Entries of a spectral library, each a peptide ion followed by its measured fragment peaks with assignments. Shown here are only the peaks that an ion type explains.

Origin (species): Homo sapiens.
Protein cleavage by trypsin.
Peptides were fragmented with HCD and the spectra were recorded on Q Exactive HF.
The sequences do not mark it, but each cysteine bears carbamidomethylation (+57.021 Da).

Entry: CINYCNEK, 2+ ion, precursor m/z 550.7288
84.045 / 1 = immonium E-H2O
84.081 / 10 = immonium K-NH3
86.097 / 14 = immonium L/I
87.056 / 3 = immonium N
102.055 / 1 = immonium E
129.103 / 8 = y1-H2O
130.087 / 4 = y1-NH3
133.043 / 30 = a1
136.076 / 6 = immonium Y
147.113 / 5 = y1
244.094 / 1 = NE internal
246.127 / 100 = a2
250.119 / 5 = NY-CO internal
258.146 / 4 = y2-H2O
274.122 / 7 = b2
275.082 / 3 = CN internal
276.156 / 4 = y2
278.115 / 4 = NY internal
373.173 / 2 = y3-NH3
388.163 / 5 = b3
390.199 / 10 = y3
404.123 / 3 = CNE internal
438.143 / 5 = NYC internal
533.204 / 4 = y4-NH3
567.187 / 1 = YCNE internal
713.294 / 8 = y5
810.313 / 5 = y6-NH3
827.334 / 20 = y6
940.417 / 1 = y7
Confidence: almost certain

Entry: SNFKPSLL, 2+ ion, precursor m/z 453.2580
70.066 / 10 = immonium P
84.081 / 15 = immonium K-NH3
86.097 / 100 = immonium L/I
87.055 / 2 = immonium N
120.081 / 12 = immonium F
132.102 / 26 = y1
167.081 / 2 = PS-H2O internal
173.129 / 3 = SL-CO internal
174.088 / 3 = a2
185.056 / 5 = b2-NH3
185.091 / 4 = PS internal
201.123 / 3 = SL internal
202.082 / 15 = b2
245.186 / 3 = y2
276.169 / 4 = FK internal
280.166 / 7 = PSL-H2O internal
298.175 / 6 = PSL internal
349.148 / 3 = b3
426.269 / 3 = KPSL internal
429.271 / 13 = y4
460.215 / 1 = b4-NH3
557.363 / 3 = y5
643.321 / 2 = b6-H2O
644.300 / 3 = b6-NH3
661.331 / 3 = b6
704.438 / 2 = y6
757.380 / 2 = b7-NH3
Confidence: highly likely

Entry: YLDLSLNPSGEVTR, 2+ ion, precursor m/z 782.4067
136.076 / 72 = immonium Y
175.118 / 20 = y1
249.159 / 45 = a2
277.155 / 23 = b2
392.181 / 47 = b3
745.384 / 100 = y7
859.433 / 47 = y8
972.522 / 17 = y9
1059.549 / 51 = y10
1060.537 / 14 = b10
1172.634 / 18 = y11
1287.660 / 31 = y12
Confidence: almost certain